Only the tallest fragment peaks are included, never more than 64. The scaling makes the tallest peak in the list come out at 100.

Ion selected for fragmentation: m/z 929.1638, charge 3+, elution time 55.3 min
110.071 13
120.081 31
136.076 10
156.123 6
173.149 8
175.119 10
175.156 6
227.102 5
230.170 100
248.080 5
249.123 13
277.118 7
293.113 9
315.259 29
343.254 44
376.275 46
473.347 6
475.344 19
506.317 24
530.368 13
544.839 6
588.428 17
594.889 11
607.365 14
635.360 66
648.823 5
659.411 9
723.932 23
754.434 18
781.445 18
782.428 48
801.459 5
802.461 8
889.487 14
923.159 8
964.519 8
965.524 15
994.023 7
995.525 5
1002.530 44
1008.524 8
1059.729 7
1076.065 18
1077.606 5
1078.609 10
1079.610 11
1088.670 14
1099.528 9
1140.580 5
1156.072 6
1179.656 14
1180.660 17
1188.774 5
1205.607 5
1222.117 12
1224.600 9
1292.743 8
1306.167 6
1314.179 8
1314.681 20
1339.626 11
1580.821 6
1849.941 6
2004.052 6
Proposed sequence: [+229.1629]-IYEFPETDDEEENK[+229.1629]LVK[+229.1629] - very high, 99%
Chemical formula: C117[13C]12H200N23[15N]3O41 | Matched intensity: 77% | Cleavages seen: 14 of 16 | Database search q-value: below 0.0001
Explained peaks: immonium F = 120.081, immonium Y = 136.076, internal PE = 227.102, cleaved tag = 230.170, internal EF-CO = 249.123, internal EF = 277.118, internal YE = 293.113, a1 = 315.259, b1 = 343.254, y1 = 376.275, y4²⁺ = 473.347, y2 = 475.344, b2 = 506.317, y5²⁺ = 530.368, y3 = 588.428, y6²⁺ = 594.889, a3 = 607.365, b3 = 635.360, y7²⁺ = 659.411, y8²⁺ = 723.932, a4 = 754.434, y9²⁺ = 781.445, b4 = 782.428, y11²⁺ = 889.487, p-H2O³⁺ = 923.159, y13-NH3²⁺ = 994.023, y13²⁺ = 1002.530, b6 = 1008.524, y5 = 1059.729, y14²⁺ = 1076.065, b14²⁺ = 1099.528, y15²⁺ = 1140.580, b15²⁺ = 1156.072, y6 = 1188.774, b16²⁺ = 1205.607, y16²⁺ = 1222.117, b8 = 1224.600, b9 = 1339.626, y13 = 2004.052

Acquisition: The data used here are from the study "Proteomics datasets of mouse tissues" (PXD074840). Species: Mus musculus. Sample details: strain: C57BL/6N; sex: male and female mixed in TMT set. The sample was digested using trypsin. Instrument = Orbitrap Exploris 240; fragmentation = HCD.